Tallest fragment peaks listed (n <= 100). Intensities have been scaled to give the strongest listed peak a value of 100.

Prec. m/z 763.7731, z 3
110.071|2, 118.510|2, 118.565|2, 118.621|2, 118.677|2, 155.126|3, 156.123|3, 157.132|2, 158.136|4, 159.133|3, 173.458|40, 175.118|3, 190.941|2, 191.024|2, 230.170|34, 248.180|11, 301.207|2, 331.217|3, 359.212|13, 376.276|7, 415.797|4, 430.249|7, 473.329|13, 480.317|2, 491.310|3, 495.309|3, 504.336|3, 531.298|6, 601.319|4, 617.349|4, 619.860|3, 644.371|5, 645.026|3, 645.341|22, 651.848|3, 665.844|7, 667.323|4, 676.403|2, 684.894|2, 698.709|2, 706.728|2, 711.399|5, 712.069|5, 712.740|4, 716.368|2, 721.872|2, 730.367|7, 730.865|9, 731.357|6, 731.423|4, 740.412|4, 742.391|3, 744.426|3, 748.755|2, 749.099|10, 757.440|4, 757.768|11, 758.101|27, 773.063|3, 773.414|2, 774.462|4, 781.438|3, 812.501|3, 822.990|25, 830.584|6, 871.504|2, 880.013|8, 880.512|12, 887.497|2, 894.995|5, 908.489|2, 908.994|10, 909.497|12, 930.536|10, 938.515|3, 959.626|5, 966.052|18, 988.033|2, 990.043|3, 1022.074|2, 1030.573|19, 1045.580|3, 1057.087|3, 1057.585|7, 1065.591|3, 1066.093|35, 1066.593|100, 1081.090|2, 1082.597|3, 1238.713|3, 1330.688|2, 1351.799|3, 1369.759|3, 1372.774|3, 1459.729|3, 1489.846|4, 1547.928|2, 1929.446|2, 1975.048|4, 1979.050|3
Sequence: (tmt)-EATNPPVIQEEK(tmt)PK(tmt) with a sodium ion in place of a proton (+21.982 Da); the site is not settled (prob. 90%)
Protein match: Protein disulfide-isomerase A3 (PDIA3, P30101)
Species: Homo sapiens
Precursor neutral mass: 2288.297 Da
Peak labels: 230.170 cleaved tag, 758.101 parent-NH3+++, 822.990 y10++, 645.341 b4+, 966.052 y13++, 473.329 y2+, 359.212 b1+, 909.497 b12++ 13C, 880.512 y11++ 13C, 757.768 parent-H2O+++, 930.536 y12++, 908.994 b12++, 880.013 y11++, 430.249 b2+, 376.276 y1+, 531.298 b3+, 830.584 y3+, 959.626 y4+, 644.371 y13+++, 774.462 y9++, 415.797 y3++, 617.349 a4+, 331.217 a1+, 1459.729 b11+, 1238.713 y6+, 938.515 b7+, 742.391 b5+, 619.860 y6++, 1351.799 y7+, 1330.688 b10+, 480.317 y4++, 676.403 y7++, 1547.928 y9+, 871.504 y11-NH3++

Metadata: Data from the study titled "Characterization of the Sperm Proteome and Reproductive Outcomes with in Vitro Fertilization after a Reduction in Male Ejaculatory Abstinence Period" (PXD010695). Organism: Homo sapiens. The sample: material: sperm from semen; clinical group: normal. The protease used was trypsin. Precursors were fragmented using HCD; instrument: Orbitrap Fusion.